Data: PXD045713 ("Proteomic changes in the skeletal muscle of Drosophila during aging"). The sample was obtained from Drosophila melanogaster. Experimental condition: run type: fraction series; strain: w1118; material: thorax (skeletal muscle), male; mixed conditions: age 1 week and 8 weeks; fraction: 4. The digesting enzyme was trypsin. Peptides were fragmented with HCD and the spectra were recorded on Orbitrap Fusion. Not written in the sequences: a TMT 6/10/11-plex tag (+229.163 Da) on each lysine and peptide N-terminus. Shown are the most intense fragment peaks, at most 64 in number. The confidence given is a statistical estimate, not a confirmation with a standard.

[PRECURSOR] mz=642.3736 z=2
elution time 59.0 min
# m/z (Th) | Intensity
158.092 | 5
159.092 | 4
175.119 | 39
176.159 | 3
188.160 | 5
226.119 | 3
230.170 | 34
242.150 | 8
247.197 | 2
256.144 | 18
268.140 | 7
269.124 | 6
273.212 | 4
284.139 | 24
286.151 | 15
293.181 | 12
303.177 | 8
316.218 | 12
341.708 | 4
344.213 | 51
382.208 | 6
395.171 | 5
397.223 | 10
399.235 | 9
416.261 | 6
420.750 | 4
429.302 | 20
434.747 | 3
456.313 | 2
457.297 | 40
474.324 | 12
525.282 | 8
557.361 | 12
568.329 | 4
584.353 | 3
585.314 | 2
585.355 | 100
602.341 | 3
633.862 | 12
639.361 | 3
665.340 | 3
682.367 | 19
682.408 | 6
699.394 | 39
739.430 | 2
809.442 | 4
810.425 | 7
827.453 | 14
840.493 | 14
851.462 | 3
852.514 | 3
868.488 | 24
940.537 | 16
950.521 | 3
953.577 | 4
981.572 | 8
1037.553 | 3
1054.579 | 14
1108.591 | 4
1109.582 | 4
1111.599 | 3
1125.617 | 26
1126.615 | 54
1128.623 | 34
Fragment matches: y1-NH3 = 158.092, Imm-W = 159.092, y1 = 175.119, internal QP = 226.119, tag ion = 230.170, internal IQ = 242.150, internal PW-CO = 256.144, internal PW = 284.139, y2-NH3 = 286.151, y2 = 303.177, a1 = 316.218, b1 = 344.213, internal PWL = 397.223, y3-NH3 = 399.235, y3 = 416.261, a2 = 429.302, b2 = 457.297, internal IQPW = 525.282, a3 = 557.361, b3-NH3 = 568.329, y4-NH3 = 585.314, b3 = 585.355, y4 = 602.341, p-NH3++ = 633.862, y5-NH3 = 682.367, b4 = 682.408, y5 = 699.394, y6-NH3 = 810.425, y6 = 827.453, a5 = 840.493, b5-NH3 = 851.462, b5 = 868.488, y7 = 940.537, a6 = 953.577, b6 = 981.572
Interpretation: NIQPWLQR (99%)
PTMs: only the fixed ones
Elemental formula: C56[13C]4H95N16[15N]O14
Monoisotopic mass: 1282.7349 Da
Bond coverage: 7 of 7
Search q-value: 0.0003
From protein: Succinate dehydrogenase [ubiquinone] iron-sulfur subunit, mitochondrial (SdhB, P21914)
Location: 159-166
Taxon: Drosophila melanogaster
Neutral mass: 1282.733 Da